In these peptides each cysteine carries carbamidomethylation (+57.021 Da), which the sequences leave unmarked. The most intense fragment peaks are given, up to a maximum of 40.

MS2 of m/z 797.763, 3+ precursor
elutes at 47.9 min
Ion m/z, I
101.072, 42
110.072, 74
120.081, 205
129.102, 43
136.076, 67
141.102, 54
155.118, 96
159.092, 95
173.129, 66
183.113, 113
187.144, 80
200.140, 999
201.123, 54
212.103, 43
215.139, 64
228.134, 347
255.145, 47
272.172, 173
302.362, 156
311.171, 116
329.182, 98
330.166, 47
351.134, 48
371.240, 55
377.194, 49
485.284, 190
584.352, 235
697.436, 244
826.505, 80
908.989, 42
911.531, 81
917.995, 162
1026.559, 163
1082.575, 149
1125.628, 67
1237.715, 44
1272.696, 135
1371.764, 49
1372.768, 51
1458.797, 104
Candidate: NITLDPAAHSVFVDDVLVNVPR
Match confidence: 99%
Alternative assignments: -
Elemental formula: C107H171N29O33 | Calculated monoisotopic mass: 2390.2594 Da | Cleavages seen: 14 of 21 | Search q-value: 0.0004 | Residues the ladder does not order: N1-I2, L4-D5, P6-H9, D15-V16, P21-R22
Peak assignments: imm. H = 110.07, imm. F = 120.08, IT-CO internal = 187.14, a2 = 200.14, IT internal = 215.14, b2 = 228.13, y2-NH3 = 255.15, y2 = 272.17, b3-H2O = 311.17, b3 = 329.18, TLD internal = 330.17, y3 = 371.24, PAAH internal = 377.19, y4 = 485.28, y5 = 584.35, y6 = 697.44, y17-H2O^2 = 908.99, y8 = 911.53, y17^2 = 918.00, y9 = 1026.56, y20^2 = 1082.58, y10 = 1125.63, y11 = 1272.70, y12 = 1371.76, y12 isotope = 1372.77, y13 = 1458.80

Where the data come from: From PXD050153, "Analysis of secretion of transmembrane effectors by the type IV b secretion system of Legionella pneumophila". Species: Legionella pneumophila. The sample was digested using trypsin. Fragmentation: HCD; instrument: Q Exactive.